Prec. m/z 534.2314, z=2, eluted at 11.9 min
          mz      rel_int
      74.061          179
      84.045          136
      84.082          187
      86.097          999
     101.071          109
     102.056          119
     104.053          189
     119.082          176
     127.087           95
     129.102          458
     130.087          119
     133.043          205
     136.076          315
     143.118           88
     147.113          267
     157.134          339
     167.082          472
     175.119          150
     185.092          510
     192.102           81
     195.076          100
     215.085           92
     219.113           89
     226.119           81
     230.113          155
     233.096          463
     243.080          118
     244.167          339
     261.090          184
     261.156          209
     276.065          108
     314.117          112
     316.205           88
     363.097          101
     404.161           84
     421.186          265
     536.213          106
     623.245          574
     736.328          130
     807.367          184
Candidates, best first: {"EMAISDC[+57.0215]NK": 0.99}
Chemical formula: C41H70N12O17S2 | Monoisotopic mass: 1066.4423 Da | Explained intensity: 61% | Bond coverage: 7 of 8 | Source protein: Tetratricopeptide repeat domain 1 (TTC1, A0ABI7WUL7) | Measured neutral mass: 1066.448 Da | Stretches of unproven order: E1-M2
Peak annotations: 147.113 is y1, 261.156 is y2, 421.186 is y3, 536.213 is y4, 623.245 is y5, 736.328 is y6, 807.367 is y7, 261.090 is b2, 129.102 is y1-H2O, 130.087 is y1-NH3, 404.161 is y3-NH3, 243.080 is b2-H2O, 314.117 is b3-H2O, 102.056 is a1, 233.096 is a2, 276.065 is int. DC[+57.0215], 363.097 is int. SDC[+57.0215], 84.045 is imm(E-H2O), 84.082 is imm(K-NH3), 86.097 is imm(L/I), 104.053 is imm(M), 133.043 is imm(C(cam))

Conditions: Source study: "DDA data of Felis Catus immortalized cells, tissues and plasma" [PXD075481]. The sample was taken from Felis catus. Sample details: material: brain tissue; health: healthy. Peptides were produced with trypsin as the protease. Which instrument and fragmentation? Q Exactive HF and HCD.